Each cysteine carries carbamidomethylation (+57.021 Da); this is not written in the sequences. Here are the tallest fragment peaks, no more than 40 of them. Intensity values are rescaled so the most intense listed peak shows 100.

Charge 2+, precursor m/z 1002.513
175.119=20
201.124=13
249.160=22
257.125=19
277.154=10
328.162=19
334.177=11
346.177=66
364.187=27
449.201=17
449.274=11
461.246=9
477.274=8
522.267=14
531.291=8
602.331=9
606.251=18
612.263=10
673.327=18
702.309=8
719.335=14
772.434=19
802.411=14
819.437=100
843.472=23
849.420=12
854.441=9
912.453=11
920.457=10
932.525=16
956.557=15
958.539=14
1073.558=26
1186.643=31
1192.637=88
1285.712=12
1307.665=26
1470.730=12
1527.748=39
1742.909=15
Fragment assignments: b2 201.124, internal YI-CO 249.160, internal YI 277.154, internal YIG 334.177, b3-H2O 346.177, b3 364.187, internal IGYD 449.201, a4 449.274, b4 477.274, y4 522.267, internal PSLNFN 673.327, y7-NH3 802.411, y7 819.437, y8 932.525, y10 1192.637, y11 1307.665, y12 1470.730, y13 1527.748
Potential peptides:
- VTYIGYDPYLPSLNFNK (99%)
Mods: none; Formula: C96H138N20O27; Monoisotopic mass: 2003.0040 Da; Share of listed intensity explained: 61%; Cleavages seen: 9 of 16; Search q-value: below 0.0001; Precursor neutral mass: 2003.011 Da; Order not fixed by the main ion series: V1-T2, P8-Y9, P11-L13, N14-K17

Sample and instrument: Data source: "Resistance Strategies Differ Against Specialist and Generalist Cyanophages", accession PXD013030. Recorded for this sample: organism: Synechococcus; treatment: cyanophage infection. The enzyme used for digestion was trypsin. MS instrument: Q Exactive | fragmentation: HCD.